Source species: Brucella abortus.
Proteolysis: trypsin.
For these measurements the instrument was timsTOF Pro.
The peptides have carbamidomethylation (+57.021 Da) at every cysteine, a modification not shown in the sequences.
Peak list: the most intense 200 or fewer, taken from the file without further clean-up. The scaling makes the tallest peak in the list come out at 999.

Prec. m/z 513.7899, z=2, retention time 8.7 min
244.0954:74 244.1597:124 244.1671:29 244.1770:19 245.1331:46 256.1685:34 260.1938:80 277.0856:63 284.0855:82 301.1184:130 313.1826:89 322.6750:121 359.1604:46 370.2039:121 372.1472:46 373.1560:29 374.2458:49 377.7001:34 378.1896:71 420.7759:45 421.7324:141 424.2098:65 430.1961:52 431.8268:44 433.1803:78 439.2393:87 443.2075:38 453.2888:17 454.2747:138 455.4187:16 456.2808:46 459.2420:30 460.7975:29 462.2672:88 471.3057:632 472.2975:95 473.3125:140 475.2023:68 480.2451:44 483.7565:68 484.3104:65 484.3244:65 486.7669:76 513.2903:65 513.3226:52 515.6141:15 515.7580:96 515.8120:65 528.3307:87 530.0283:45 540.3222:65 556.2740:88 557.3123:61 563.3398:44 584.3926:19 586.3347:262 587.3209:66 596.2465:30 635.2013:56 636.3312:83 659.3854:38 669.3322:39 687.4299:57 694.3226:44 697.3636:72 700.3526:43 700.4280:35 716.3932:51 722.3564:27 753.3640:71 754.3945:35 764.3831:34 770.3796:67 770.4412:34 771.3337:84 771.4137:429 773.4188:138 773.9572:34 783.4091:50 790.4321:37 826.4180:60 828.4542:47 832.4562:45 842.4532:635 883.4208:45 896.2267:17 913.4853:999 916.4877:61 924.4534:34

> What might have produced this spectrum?
LAAGQDPAKR
Confidence in the match: confident

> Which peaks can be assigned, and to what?
913.4853 [y9], 842.4532 [y8], 471.3057 [y4], 771.4137 [y7], 586.3347 [y5], 421.7324 [y8++], 454.2747 [y4-NH3], 313.1826 [b4], 556.2740 [b6], 244.0954 [QD internal], 697.3636 [y6-NH3], 374.2458 [y3], 754.3945 [y7-NH3], 256.1685 [b3], 377.7001 [y7-NH3++]

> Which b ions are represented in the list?
b3, b4 and b6.

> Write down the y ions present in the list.
y3, y4, y5, y7, y8 and y9.

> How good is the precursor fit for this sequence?
The m/z calculates to 513.7882, so the error is +3.4 ppm.